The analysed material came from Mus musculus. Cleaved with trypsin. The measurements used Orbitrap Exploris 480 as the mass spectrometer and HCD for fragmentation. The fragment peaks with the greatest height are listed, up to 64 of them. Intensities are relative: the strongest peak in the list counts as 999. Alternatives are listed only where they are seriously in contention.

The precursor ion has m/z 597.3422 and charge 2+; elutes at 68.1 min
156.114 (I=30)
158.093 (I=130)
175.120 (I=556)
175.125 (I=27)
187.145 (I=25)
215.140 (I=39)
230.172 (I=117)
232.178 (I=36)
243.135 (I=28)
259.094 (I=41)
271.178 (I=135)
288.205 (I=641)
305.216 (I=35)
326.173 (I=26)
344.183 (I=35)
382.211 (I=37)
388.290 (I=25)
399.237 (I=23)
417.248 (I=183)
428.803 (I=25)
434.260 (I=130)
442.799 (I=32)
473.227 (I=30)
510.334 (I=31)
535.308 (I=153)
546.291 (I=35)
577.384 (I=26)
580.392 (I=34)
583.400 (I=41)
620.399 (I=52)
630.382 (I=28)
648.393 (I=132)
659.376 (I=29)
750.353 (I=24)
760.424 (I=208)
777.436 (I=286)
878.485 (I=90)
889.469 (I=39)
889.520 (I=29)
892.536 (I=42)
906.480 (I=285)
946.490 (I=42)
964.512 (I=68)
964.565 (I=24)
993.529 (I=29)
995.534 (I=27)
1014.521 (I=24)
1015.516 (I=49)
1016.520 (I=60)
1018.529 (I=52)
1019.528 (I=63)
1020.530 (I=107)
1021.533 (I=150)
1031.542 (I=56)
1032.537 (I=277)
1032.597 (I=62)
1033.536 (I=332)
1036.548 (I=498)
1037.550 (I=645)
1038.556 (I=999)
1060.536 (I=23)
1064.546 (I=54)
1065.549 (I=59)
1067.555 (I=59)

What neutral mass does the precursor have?
1192.670 Da [(m/z − 1.00728) × 2].

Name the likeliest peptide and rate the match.
[TMTpro]-ETIEELR, 0.99

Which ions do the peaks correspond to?
158.093: y1-17
175.120: y1
271.178: y2-17
288.205: y2
305.216: tag ion
326.173: int TIE-18
344.183: int TIE
399.237: y3-18
417.248: y3
434.260: b1
473.227: int TIEE
535.308: b2
546.291: y4
620.399: a3
630.382: b3-18
648.393: b3
659.376: y5
760.424: y6
777.436: b4
878.485: a5
906.480: b5